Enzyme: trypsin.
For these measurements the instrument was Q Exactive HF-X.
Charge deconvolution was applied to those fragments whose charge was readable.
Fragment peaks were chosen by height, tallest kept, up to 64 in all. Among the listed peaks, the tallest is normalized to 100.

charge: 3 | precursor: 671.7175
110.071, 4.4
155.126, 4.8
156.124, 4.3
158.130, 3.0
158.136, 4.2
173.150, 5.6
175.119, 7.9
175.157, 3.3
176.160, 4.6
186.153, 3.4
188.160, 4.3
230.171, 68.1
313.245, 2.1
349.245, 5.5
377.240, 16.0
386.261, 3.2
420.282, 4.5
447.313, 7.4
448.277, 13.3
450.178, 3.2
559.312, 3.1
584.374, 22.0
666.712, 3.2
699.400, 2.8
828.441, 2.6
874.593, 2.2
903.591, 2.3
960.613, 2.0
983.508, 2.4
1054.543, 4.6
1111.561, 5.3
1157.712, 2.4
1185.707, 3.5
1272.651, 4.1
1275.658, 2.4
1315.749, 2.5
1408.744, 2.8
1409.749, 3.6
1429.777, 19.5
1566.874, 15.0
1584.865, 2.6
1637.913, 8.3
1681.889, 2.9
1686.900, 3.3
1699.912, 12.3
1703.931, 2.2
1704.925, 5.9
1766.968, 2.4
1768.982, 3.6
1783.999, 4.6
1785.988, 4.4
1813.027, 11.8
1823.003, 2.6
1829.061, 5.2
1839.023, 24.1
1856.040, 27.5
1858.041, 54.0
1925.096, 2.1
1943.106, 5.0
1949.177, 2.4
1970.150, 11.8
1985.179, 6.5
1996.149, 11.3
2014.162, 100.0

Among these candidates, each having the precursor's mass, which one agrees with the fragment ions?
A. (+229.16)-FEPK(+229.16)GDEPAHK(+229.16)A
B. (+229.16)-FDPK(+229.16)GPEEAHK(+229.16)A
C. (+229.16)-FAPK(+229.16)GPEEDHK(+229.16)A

Answer: C
Matched ions (b and y): 4 for A, 4 for B and 10 for C.

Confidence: high, 99%
Peak labels:
ion	m/z
immonium H	110.07
whole tag	230.17
a(1)	349.25
b(1)	377.24
a(2)	420.28
y(2)	447.31
b(2)	448.28
y(3)	584.37
y(4)	699.40
y(5)	828.44
y(7)	1054.54
y(8)	1111.56
a(7)	1157.71
b(7)	1185.71
b(9)	1429.78